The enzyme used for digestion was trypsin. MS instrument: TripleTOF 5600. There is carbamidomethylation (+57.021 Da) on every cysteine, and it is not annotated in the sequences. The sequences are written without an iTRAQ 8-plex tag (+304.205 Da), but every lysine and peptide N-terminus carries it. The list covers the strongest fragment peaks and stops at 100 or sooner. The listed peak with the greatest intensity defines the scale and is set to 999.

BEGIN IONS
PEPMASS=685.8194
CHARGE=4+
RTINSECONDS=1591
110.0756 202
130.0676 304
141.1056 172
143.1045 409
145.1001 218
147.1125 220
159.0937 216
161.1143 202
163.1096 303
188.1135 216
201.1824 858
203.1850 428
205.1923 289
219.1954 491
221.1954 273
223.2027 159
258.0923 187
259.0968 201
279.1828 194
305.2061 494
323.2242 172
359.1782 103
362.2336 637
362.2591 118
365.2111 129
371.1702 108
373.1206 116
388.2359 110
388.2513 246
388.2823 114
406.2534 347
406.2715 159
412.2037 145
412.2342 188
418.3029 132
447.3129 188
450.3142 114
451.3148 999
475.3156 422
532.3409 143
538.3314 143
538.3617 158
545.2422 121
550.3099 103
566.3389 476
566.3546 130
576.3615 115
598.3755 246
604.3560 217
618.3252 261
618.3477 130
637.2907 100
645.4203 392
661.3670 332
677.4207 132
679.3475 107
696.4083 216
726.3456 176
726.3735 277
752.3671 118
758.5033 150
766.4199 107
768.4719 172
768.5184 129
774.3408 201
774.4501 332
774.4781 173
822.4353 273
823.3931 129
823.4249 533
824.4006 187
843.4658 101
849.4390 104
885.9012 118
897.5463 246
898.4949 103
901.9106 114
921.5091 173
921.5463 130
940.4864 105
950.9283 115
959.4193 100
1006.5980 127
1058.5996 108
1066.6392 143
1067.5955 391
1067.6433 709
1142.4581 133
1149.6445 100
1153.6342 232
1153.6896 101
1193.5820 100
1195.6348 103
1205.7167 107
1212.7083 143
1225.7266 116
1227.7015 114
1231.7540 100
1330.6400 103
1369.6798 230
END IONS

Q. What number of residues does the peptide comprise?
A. It has 18 residues.

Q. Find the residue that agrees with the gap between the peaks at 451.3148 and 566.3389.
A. A difference of 115.0241 is observed; it matches aspartate (D), residue mass 115.0269.

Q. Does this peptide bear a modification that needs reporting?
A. No.

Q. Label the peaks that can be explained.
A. 451.3148 = y1 +K | 566.3389 = y2 +D | 726.3735 = y3 +C | 823.4249 = y4 +P | 406.2534 = b1 +T | 618.3477 = b3 +PD | 1193.5820 = b8 | 1330.6400 = b9 +H | 774.3408 = b11²⁺ +CG | 959.4193 = b14²⁺ +PWS | 950.9283 = b14-NH3²⁺ | 475.3156 = a2 | 159.0937 = imm. W

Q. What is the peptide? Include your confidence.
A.
1. TPDWNFAGHCGPWSPCDK	99%

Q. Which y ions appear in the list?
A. y1, y2, y3 and y4.

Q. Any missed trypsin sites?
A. It has none.

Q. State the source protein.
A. Acidic endochitinase (DS421_19g668200, A0A6B9VCC1), residues 70 to 87.

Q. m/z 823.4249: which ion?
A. m/z 823.4249 is assigned as y4, that is, the last 4 residues (PCDK), charge 1+.